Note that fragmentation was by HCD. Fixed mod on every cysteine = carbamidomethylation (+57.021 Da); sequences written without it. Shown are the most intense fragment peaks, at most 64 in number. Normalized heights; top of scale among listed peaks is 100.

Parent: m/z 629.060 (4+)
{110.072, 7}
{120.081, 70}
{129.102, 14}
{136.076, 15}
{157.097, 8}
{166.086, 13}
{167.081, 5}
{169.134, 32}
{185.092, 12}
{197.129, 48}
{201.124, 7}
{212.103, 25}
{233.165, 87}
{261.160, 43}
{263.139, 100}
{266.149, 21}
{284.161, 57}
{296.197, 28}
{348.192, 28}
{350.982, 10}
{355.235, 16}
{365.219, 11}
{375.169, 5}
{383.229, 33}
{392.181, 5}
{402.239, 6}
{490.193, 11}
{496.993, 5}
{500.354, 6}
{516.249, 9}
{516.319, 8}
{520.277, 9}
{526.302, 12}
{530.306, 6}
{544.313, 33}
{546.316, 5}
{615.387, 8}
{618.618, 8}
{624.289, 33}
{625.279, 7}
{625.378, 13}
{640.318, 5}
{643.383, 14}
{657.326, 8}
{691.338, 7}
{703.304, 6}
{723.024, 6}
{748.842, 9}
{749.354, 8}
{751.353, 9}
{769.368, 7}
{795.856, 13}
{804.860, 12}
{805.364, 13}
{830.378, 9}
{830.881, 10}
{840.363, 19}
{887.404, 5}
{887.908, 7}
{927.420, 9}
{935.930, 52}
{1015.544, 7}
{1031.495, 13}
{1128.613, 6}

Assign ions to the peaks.
* 166.086 = y1
* 263.139 = y2
* 392.181 = y3
* 520.277 = y4
* 1031.495 = y8
* 516.249 = y8^2+
* 691.338 = y11^2+
* 830.378 = y13^2+
* 887.404 = y14^2+
* 935.930 = y15^2+
* 624.289 = y15^3+
* 261.160 = b2
* 348.192 = b3
* 544.313 = b5
* 643.383 = b6
* 927.420 = y15-NH3^2+
* 526.302 = b5-H2O
* 233.165 = a2
* 516.319 = a5
* 615.387 = a6
* 157.097 = internal SP-CO
* 167.081 = internal SP-H2O
* 169.134 = internal PV-CO
* 185.092 = internal SP
* 197.129 = internal PV
* 201.124 = internal LS
* 212.103 = internal PN
* 266.149 = internal SPV-H2O
* 284.161 = internal SPV
* 296.197 = internal PVV
* 375.169 = internal PNY
* 383.229 = internal SPVV
* 490.193 = internal PNYD
* 640.318 = internal PNYHK
* 703.304 = internal PNYDNV
* 769.368 = internal PNYHKE
* 110.072 = imm H
* 120.081 = imm F
* 136.076 = imm Y
* 830.881 = y13^2+ isotope
* 887.908 = y14^2+ isotope

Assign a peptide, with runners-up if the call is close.
FLSPVVPNYDNVHPNYHKEPF
Assignment confidence: 99%

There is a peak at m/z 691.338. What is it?
The signal at m/z 691.338 is annotated y11^2+: the last 11 residues (NVHPNYHKEPF), charge 2+.

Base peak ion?
That's y2 at m/z 263.139, in other words the last 2 residues (PF), charge 1+.

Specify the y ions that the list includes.
y1, y2, y3, y4, y8, y11, y13, y14 and y15.

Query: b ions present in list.
b2, b3, b5 and b6.